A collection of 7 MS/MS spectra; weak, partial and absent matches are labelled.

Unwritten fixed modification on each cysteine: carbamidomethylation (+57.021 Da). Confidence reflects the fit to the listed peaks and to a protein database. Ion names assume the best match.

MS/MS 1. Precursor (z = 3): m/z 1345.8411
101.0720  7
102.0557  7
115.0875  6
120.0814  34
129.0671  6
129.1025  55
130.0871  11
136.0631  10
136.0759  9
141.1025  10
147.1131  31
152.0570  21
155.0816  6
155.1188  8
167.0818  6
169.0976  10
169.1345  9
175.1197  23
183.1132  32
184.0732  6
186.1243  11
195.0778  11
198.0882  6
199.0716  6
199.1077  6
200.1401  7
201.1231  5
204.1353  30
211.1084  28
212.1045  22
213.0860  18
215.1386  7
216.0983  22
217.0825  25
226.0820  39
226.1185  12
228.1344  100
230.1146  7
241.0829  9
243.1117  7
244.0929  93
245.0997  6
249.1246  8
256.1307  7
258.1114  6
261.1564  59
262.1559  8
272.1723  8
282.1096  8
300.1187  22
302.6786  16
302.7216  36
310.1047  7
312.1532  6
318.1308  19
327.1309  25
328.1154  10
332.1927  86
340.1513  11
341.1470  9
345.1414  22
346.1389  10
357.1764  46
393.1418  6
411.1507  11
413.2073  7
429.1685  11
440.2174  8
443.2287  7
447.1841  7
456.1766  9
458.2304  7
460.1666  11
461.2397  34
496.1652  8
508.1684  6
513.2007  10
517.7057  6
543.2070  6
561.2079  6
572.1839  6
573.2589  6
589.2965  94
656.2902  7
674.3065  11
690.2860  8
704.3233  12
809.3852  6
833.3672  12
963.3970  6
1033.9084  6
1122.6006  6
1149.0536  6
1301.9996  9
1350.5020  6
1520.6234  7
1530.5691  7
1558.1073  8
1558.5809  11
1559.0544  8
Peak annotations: -
Ranked matches: unknown

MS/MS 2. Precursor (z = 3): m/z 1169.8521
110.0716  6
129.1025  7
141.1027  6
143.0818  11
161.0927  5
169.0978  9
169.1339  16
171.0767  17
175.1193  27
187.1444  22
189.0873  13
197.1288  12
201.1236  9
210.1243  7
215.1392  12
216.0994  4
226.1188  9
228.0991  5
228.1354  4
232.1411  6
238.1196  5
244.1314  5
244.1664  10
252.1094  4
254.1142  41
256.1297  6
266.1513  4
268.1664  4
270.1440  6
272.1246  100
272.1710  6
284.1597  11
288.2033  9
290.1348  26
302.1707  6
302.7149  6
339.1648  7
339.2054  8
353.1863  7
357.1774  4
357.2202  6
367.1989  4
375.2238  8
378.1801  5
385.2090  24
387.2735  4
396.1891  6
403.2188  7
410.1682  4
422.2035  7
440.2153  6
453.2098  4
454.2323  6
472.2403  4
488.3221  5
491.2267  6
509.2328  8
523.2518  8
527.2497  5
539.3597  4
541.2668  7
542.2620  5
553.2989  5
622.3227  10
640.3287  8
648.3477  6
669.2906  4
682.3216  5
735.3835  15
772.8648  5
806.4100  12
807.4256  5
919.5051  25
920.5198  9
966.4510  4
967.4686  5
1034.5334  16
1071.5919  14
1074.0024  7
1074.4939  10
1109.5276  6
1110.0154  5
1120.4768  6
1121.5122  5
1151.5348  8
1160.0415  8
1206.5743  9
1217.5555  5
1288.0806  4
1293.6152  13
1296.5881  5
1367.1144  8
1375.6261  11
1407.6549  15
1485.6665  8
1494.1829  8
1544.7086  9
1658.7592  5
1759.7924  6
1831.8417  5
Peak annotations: -
Ranked matches: not identified

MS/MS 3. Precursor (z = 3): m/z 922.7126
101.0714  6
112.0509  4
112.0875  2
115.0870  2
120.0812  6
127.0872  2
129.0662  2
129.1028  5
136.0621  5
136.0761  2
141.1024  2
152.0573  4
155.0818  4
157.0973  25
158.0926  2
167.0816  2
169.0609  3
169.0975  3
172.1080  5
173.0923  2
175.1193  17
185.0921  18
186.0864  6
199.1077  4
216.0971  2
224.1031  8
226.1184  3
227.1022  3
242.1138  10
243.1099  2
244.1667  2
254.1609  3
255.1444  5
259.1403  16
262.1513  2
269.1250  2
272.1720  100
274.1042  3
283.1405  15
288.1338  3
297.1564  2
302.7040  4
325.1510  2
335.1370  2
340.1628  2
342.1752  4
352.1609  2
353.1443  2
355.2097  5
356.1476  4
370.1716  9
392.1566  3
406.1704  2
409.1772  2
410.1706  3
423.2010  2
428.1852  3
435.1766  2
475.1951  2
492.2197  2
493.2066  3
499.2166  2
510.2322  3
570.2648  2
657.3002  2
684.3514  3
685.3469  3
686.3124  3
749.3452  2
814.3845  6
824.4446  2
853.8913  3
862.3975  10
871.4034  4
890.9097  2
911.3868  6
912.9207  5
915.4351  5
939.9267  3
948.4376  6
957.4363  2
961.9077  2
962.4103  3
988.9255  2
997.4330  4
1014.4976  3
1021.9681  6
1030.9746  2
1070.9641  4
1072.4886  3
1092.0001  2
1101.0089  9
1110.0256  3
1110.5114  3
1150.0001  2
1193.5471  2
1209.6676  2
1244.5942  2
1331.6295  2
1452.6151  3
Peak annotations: 175.1193 [y1], 272.1720 [y2], 185.0921 [b2], 242.1138 [b3], 370.1716 [b4], 158.0926 [y1-NH3], 254.1609 [y2-H2O], 255.1444 [y2-NH3], 355.2097 [y3-H3PO4], 435.1766 [y3-H2O], 911.3868 [y15-H3PO4^2+], 961.9077 [y16-H3PO4^2+], 997.4330 [y17-H3PO4^2+], 1070.9641 [y18-H3PO4^2+], 1150.0001 [y20-H3PO4^2+], 167.0816 [b2-H2O], 224.1031 [b3-H2O], 352.1609 [b4-H2O], 353.1443 [b4-NH3], 410.1706 [b5-NH3], 510.2322 [b6-H2O], 657.3002 [b7-H2O], 157.0973 [a2], 342.1752 [a4], 127.0872 [int(PG-CO)], 155.0818 [int(PG)], 173.0923 [int(AT)], 186.0864 [int(GQ)], 199.1077 [int(TP)], 216.0971 [int(QS)], 227.1022 [int(PE)], 243.1099 [int(GQG)], 283.1405 [int(PGQ)], 340.1628 [int(PGQG)], 356.1476 [int(PEE)], 101.0714 [immonium Q], 112.0875 [immonium R-NH3], 120.0812 [immonium F], 962.4103 [y16-H3PO4^2+ isotope]
Ranked matches:
  SPGQGTFATPEEIEQSRS[Phospho]GCNT[Phospho]PR, very weak, 35%
  SPGQGTFATPEEIEQS[Phospho]RSGCNT[Phospho]PR, very weak, 30%
  SPGQGTFAT[Phospho]PEEIEQSRSGCNT[Phospho]PR, very weak, 25%
The peaks do not settle the modification site.

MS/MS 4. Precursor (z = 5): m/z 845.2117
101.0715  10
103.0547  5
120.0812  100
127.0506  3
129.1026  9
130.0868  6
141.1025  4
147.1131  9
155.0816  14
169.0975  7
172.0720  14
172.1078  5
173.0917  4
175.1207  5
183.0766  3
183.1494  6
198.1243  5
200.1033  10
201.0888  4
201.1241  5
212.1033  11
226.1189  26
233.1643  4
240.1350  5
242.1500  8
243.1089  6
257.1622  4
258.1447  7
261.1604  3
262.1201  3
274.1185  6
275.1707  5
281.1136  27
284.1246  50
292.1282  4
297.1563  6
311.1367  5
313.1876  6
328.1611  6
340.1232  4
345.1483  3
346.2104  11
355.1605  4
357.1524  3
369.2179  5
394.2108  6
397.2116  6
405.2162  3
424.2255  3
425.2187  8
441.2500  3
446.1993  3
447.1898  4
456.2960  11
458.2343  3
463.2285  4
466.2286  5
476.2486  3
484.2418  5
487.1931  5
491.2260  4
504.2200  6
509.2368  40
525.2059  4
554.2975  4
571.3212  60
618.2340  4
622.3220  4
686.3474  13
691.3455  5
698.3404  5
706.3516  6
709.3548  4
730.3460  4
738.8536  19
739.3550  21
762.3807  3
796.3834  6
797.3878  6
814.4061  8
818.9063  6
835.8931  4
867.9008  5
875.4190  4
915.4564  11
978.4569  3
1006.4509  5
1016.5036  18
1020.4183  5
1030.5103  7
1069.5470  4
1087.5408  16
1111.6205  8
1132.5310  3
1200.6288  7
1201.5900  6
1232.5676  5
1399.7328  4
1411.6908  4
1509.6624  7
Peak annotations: -
Ranked matches: unassigned

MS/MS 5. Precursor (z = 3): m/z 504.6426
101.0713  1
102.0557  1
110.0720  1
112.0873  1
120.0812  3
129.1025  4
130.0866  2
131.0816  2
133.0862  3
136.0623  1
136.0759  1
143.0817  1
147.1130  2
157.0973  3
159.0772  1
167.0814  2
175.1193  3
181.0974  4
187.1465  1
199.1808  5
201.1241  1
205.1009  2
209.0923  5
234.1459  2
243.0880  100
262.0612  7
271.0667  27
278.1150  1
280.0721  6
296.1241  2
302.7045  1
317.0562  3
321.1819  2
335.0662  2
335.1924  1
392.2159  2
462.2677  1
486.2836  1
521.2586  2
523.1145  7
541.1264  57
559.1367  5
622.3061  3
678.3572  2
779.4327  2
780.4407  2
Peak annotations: -
Ranked matches: none found

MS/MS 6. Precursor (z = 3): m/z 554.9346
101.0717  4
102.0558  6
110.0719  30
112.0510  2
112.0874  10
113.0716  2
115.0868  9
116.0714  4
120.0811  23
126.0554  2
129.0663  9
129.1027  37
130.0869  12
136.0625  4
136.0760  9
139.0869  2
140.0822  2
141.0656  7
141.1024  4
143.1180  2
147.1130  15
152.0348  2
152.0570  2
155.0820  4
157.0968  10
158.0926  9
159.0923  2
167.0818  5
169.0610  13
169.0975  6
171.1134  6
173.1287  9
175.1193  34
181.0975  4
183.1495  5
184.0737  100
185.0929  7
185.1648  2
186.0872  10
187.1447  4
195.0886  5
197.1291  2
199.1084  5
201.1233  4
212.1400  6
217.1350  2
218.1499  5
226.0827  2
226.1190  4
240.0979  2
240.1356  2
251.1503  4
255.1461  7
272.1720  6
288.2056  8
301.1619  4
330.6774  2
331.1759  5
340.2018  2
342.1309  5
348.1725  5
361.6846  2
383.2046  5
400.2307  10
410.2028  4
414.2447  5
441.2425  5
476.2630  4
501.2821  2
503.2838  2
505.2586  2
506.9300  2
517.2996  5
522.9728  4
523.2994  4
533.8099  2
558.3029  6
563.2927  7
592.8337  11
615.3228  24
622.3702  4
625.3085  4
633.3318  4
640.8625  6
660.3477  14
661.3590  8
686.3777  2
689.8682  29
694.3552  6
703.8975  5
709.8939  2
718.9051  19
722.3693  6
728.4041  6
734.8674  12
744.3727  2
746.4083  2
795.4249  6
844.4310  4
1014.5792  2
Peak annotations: -
Ranked matches: not identified

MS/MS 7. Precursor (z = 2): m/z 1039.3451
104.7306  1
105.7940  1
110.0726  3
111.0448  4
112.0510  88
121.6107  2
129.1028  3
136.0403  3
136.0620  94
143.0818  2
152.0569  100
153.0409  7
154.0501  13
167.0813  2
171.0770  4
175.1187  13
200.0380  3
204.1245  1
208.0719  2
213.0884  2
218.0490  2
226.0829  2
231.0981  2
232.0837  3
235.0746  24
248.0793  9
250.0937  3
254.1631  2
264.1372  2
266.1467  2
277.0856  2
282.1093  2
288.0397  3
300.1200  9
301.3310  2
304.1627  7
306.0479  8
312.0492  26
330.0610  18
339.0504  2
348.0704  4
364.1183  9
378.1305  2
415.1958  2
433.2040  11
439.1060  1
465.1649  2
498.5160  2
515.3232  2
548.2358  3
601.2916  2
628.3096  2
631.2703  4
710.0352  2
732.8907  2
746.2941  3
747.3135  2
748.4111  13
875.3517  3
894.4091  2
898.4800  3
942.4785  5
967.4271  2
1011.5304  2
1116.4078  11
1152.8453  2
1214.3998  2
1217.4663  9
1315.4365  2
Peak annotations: -
Ranked matches: not identified

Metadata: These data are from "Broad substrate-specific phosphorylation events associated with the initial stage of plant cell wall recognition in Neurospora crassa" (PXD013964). Organism: Neurospora crassa. The instrument used was Q Exactive.